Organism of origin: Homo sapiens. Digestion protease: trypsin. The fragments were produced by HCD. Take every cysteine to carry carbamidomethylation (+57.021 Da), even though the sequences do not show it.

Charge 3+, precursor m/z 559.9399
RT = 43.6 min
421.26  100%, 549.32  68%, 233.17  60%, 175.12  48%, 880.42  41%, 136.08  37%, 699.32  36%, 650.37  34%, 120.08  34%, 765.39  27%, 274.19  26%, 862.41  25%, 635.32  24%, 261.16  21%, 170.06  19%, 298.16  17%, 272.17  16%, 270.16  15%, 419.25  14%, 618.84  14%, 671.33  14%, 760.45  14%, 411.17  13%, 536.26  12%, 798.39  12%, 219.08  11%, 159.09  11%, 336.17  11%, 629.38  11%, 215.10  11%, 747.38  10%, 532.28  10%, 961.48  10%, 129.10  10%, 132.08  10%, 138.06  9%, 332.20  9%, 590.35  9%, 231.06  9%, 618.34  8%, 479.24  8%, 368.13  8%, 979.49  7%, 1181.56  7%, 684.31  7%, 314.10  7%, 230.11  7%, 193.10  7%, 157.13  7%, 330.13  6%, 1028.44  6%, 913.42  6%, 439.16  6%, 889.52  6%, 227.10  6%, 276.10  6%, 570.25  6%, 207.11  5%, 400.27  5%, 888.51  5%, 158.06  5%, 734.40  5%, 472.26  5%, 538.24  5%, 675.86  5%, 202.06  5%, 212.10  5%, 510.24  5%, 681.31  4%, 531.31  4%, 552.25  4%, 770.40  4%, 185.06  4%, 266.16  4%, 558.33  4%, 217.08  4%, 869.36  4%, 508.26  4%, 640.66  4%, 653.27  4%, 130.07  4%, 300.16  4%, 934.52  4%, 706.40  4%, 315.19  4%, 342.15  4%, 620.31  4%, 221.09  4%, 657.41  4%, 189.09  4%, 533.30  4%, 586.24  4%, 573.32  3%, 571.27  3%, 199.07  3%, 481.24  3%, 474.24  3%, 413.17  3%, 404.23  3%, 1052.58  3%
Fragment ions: 421.26: y3; 549.32: y4; 233.17: a2; 175.12: y1; 880.42: y7; 136.08: immonium Y; 699.32: b6; 650.37: y5; 120.08: immonium F; 765.39: y6; 274.19: y2; 862.41: y7-H2O; 635.32: b6-CH4SO; 261.16: b2; 671.33: a6; 536.26: b5; 798.39: b7; 219.08: int(AM[+15.9949]); 215.10: int(VD); 747.38: y6-H2O; 961.48: y8-H2O; 332.20: b3; 231.06: int(DD); 479.24: b4; 368.13: int(M[+15.9949]GY); 979.49: y8; 1181.56: y10-H2O; 230.11: int(TQ); 193.10: int(GY-CO); 330.13: int(VDD); 1028.44: b9; 913.42: b8; 276.10: int(AM[+15.9949]G); 472.26: b5-CH4SO; 212.10: int(TQ-H2O); 681.31: b6-H2O; 531.31: y4-H2O; 770.40: a7; 217.08: int(DT); 508.26: a5; 221.09: int(GY); 189.09: int(DT-CO); 199.07: int(DT-H2O); 481.24: y8-H2O++; 404.23: y3-NH3
Best hit: FIAM[+15.9949]GYVDDTQFVR - very strong, 99%
Modified residues: oxidation on M4
Backbone bonds with an ion: 12 of 13
Source protein: HLA class I histocompatibility antigen, alpha chain G (HLA-G, P17693)
Location: 46-59
Organism: Homo sapiens
Stretches of unproven order: F1-I2